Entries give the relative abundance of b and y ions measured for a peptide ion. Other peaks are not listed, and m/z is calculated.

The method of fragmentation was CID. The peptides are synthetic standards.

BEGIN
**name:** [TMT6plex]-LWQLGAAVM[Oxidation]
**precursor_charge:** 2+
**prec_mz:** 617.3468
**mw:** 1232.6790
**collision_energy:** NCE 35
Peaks
(265.1216 23) [y2]
(336.1588 25) [y3]
(343.2543 2) [b1]
(407.1959 5) [y4]
(464.2173 12) [y5]
(529.3336 5) [b2]
(577.3014 12) [y6]
(657.3922 12) [b3]
(705.3600 4) [y7]
(770.4763 17) [b4]
(827.4977 7) [b5]
(891.4393 2) [y8]
(898.5348 52) [b6]
(969.5719 73) [b7]
(1068.6404 100) [b8]
END

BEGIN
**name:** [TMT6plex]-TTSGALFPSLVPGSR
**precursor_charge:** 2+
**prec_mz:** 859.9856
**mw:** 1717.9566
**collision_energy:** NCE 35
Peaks
(331.2179 12) [b1]
(416.2252 54) [y4]
(432.2656 9) [b2]
(515.2936 11) [y5]
(519.2976 10) [b3]
(576.3190 17) [b4]
(628.3777 4) [y6]
(647.3562 48) [b5]
(715.4097 6) [y7]
(760.4402 79) [b6]
(812.4625 100) [y8]
(907.5087 100) [b7]
(959.5309 49) [y9]
(1004.5614 2) [b8]
(1072.6150 30) [y10]
(1091.5934 7) [b9]
(1143.6521 12) [y11]
(1200.6736 22) [y12]
(1204.6775 19) [b10]
(1287.7056 21) [y13]
(1303.7460 57) [b11]
(1388.7533 31) [y14]
(1544.8522 5) [b14]
END

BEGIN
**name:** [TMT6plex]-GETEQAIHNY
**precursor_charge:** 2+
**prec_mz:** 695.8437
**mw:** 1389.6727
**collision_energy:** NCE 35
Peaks
(296.1241 4) [y2]
(416.2343 6) [b2]
(433.1830 29) [y3]
(517.2819 1) [b3]
(546.2671 4) [y4]
(548.2852 53) [b8++]
(605.3067 100) [b9++]
(617.3042 2) [y5]
(646.3245 8) [b4]
(745.3628 2) [y6]
(774.3831 7) [b5]
(845.4202 32) [b6]
(958.5043 97) [b7]
(975.4531 2) [y8]
(1095.5632 7) [b8]
END

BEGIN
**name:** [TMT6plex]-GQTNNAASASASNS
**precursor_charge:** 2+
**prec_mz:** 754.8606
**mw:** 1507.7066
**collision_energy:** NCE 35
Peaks
(220.0928 2) [y2]
(307.1248 12) [y3]
(378.1619 14) [y4]
(415.2502 6) [b2]
(465.1940 31) [y5]
(516.2979 5) [b3]
(536.2311 14) [y6]
(623.2631 39) [y7]
(630.3409 13) [b4]
(694.3002 26) [y8]
(744.3838 9) [b5]
(765.3373 2) [y9]
(815.4209 37) [b6]
(879.3802 6) [y10]
(886.4580 98) [b7]
(973.4901 43) [b8]
(993.4232 4) [y11]
(1044.5271 100) [b9]
(1094.4708 3) [y12]
(1131.5592 37) [b10]
(1202.5963 55) [b11]
(1289.6283 23) [b12]
END

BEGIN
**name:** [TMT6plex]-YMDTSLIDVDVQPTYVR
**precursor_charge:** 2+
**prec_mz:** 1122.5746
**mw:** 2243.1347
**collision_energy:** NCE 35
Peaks
(393.2336 9) [b1]
(489.2562 1) [y8++]
(524.2740 8) [b2]
(635.3511 16) [y5]
(639.3010 60) [b3]
(740.3486 11) [b4]
(763.4097 11) [y6]
(827.3807 18) [b5]
(860.9412 1) [y15++]
(862.4781 100) [y7]
(926.4615 1) [y16++]
(940.4647 28) [b6]
(977.5051 19) [y8]
(1053.5488 36) [b7]
(1076.5735 74) [y9]
(1168.5757 64) [b8]
(1191.6005 43) [y10]
(1267.6442 12) [b9]
(1304.6844 21) [y11]
(1382.6711 49) [b10]
(1417.7686 10) [y12]
(1481.7395 10) [b11]
(1504.8005 11) [y13]
(1605.8483 45) [y14]
(1609.7981 18) [b12]
(1720.8752 8) [y15]
(1851.9156 9) [y16]
END

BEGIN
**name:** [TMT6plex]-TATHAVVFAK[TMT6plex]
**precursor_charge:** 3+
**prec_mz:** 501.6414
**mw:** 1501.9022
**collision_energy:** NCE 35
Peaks
(320.6844 13) [b4++]
(347.2285 1) [y4++]
(356.2030 45) [b5++]
(376.2757 19) [y1]
(405.7372 61) [b6++]
(432.2812 1) [y6++]
(447.3128 26) [y2]
(455.2714 100) [b7++]
(528.8056 22) [b8++]
(564.3242 23) [b9++]
(586.8531 1) [y9++]
(594.3813 47) [y3]
(640.3616 3) [b4]
(693.4497 26) [y4]
(711.3987 2) [b5]
(792.5181 5) [y5]
(863.5552 1) [y6]
END

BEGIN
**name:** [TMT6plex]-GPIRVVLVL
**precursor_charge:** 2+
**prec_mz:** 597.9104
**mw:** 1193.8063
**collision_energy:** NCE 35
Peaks
(231.1703 5) [y2]
(287.1917 5) [b1]
(327.2184 14) [b4++]
(376.7527 6) [b5++]
(426.2869 26) [b6++]
(482.8289 77) [b7++]
(497.3285 7) [b3]
(532.3631 100) [b8++]
(542.3912 40) [y5]
(653.4296 2) [b4]
(698.4923 2) [y6]
(752.4980 1) [b5]
(851.5665 7) [b6]
(908.6292 10) [y8]
(964.6505 17) [b7]
(1063.7189 3) [b8]
END

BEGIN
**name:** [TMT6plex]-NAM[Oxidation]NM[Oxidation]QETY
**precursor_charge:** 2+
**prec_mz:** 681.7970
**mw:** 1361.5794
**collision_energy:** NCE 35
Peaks
(283.1288 40) [y2]
(344.2131 8) [b1]
(412.1714 12) [y3]
(415.2502 8) [b2]
(540.2300 12) [y4]
(562.2856 28) [b3]
(801.3083 16) [y6]
(823.3640 48) [b5]
(948.3438 4) [y7]
(951.4225 32) [b6]
(1019.3809 4) [y8]
(1080.4651 100) [b7]
END

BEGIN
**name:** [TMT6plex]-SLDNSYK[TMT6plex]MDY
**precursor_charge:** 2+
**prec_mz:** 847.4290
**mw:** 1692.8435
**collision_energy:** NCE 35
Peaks
(317.2022 2) [b1]
(430.2863 2) [b2]
(545.3132 24) [b3]
(633.8583 11) [b7++]
(659.3562 2) [b4]
(699.3786 8) [b8++]
(746.3882 2) [b5]
(756.8921 100) [b9++]
(785.4065 4) [y4]
(909.4515 2) [b6]
(948.4698 2) [y5]
(1035.5018 3) [y6]
(1149.5448 21) [y7]
(1264.5718 3) [y8]
(1377.6558 2) [y9]
END

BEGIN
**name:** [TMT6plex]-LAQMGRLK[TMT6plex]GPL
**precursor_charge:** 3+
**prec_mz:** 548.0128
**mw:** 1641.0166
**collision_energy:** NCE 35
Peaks
(229.1547 16) [y2]
(286.1761 10) [y3]
(343.2543 29) [b1]
(378.7627 2) [y5++]
(414.2914 25) [b2]
(443.7602 75) [b6++]
(456.8132 9) [y6++]
(485.3240 14) [y7++]
(500.3022 9) [b7++]
(550.8442 2) [y8++]
(614.8735 27) [y9++]
(643.4340 41) [y4]
(650.3921 71) [y10++]
(673.3904 18) [b4]
(678.9312 8) [b8++]
(707.4418 100) [b9++]
(730.4119 12) [b5]
(755.9683 3) [b10++]
(756.5181 49) [y5]
(886.5130 2) [b6]
(969.6407 1) [y7]
(999.5971 4) [b7]
(1100.6812 1) [y8]
END